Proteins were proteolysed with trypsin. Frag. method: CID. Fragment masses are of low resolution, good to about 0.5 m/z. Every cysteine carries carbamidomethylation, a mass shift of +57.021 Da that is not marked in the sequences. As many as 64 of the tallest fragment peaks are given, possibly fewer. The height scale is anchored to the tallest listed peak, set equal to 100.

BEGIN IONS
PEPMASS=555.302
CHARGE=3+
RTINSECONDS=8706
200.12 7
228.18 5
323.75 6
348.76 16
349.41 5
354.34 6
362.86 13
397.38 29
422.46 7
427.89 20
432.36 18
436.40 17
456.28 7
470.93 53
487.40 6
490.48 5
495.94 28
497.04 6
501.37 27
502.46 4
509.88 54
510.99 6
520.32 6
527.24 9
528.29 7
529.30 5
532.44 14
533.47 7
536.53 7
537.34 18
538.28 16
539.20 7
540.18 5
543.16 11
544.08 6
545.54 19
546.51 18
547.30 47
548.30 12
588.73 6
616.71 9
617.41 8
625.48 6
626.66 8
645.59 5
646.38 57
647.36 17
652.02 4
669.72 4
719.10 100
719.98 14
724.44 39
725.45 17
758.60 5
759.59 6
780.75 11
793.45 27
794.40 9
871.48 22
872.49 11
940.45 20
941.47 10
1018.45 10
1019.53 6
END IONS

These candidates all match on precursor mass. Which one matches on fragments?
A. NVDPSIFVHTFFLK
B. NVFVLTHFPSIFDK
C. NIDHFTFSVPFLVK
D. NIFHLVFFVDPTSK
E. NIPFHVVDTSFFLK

Option D, NIFHLVFFVDPTSK. Number of matched b and y ions: 4 for A, 6 for B, 3 for C, 21 for D and 5 for E.

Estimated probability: 0.99
Marked peaks:
432.36 y4+
547.30 y5+
646.38 y6+
323.75 y6++
793.45 y7+
397.38 y7++
940.45 y8+
470.93 y8++
520.32 y9++
645.59 y11++
719.10 y12++
228.18 b2+
625.48 b5+
724.44 b6+
362.86 b6++
871.48 b7+
436.40 b7++
1018.45 b8+
509.88 b8++
616.71 b10++
759.59 b13++
200.12 a2+
548.30 y5+ iso1
647.36 y6+ iso1
725.45 b6+ iso1
794.40 y7+ iso1
872.49 b7+ iso1
941.47 y8+ iso1
1019.53 b8+ iso1